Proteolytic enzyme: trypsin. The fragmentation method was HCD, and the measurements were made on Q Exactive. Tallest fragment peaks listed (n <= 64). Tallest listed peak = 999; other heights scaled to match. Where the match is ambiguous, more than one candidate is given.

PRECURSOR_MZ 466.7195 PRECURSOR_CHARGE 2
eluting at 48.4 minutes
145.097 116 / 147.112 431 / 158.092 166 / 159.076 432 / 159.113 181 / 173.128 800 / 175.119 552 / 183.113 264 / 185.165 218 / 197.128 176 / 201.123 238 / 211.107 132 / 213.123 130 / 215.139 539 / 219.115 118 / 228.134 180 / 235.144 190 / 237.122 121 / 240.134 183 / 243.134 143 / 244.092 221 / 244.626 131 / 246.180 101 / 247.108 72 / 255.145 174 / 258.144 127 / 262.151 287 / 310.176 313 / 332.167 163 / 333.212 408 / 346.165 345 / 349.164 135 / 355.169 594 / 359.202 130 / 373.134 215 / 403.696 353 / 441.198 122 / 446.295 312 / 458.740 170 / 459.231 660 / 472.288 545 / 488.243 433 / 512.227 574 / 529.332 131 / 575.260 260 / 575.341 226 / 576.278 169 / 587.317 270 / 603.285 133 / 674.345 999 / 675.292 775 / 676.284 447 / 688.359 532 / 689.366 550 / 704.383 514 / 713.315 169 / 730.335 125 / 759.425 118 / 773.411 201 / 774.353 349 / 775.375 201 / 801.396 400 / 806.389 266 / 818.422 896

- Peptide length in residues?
  It contains 8 residues.

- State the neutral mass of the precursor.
  With 1.00728 as the proton mass, (m/z − 1.00728) × 2 = 931.424 Da.

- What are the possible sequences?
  {"SAVYYCAR": "firm, 99%"}

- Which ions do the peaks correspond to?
  158.092 -> y1-NH3; 159.076 -> b2; 175.119 -> y1; 240.134 -> b3-H2O; 258.144 -> b3; 349.164 -> y3; 512.227 -> y4; 675.292 -> y5; 774.353 -> y6

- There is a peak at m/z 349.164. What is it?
  m/z: 349.164 | Ion: y3 | Description: the last 3 residues (CAR), charge 1+

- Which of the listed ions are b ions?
  b2 and b3.

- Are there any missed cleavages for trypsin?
  Zero.